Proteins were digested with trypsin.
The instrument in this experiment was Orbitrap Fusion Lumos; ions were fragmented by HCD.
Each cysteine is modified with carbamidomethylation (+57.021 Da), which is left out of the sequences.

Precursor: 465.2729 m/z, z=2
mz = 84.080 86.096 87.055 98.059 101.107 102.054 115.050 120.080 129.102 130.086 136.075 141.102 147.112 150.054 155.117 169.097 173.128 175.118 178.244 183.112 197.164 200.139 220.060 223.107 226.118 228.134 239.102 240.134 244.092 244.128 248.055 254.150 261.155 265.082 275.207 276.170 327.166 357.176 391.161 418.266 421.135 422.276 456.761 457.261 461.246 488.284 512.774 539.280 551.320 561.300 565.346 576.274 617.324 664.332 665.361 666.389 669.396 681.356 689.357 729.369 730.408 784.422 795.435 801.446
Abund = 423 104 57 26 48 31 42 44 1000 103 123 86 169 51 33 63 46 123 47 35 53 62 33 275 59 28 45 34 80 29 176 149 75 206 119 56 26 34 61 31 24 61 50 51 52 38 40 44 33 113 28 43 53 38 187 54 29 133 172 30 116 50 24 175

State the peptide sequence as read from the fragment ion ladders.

Charge 2+ and m/z 465.2729 put the neutral mass of the precursor at 928.531 Da.

y ladder from the C-terminus, baseline water + proton = 19.018:
y1 147.112: +128.094 = K
y2 261.155: +114.043 = N
y4 488.284: +227.129 = a mass that would fit A + R, or L/I + N, or Q + V
y5 617.324: +129.040 = E
y6 730.408: +113.084 = L/I
y7 801.446: +71.038 = A
End of the y ladder to MH+: 128.09 = K

Take a proton (1.007) as the start and read the b series from the N-terminus:
b2 200.139: +199.132 = a mass that would fit A + K
b? 669.396: +469.257 = a gap, left open
Last b ion to whole peptide (MH+, less water): 242.13 = a mass that would fit E + L/I, or K + N

What the steps support is KALE[227.129 Da]NK; they leave the rest open. Leu and Ile weigh the same, so both are written L.

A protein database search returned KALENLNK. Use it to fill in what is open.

- NL: calculated 227.127, observed 227.129
Total: 928.534 Da calculated, 928.531 Da from the precursor.

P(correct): 99%
Interpreted peaks: 84.080 [immonium K-NH3] | 86.096 [immonium L/I] | 87.055 [immonium N] | 101.107 [a(1)] | 102.054 [immonium E] | 129.102 [y(1)-H2O] | 130.086 [y(1)-NH3] | 147.112 [y(1)] | 183.112 [b(2)-NH3] | 200.139 [b(2)] | 244.128 [y(2)-NH3] | 261.155 [y(2)] | 456.761 [prec-NH3^2] | 457.261 [prec-NH3^2 isotope] | 488.284 [y(4)] | 539.280 [b(5)-NH3] | 617.324 [y(5)] | 669.396 [b(6)] | 730.408 [y(6)] | 784.422 [y(7)-NH3] | 801.446 [y(7)]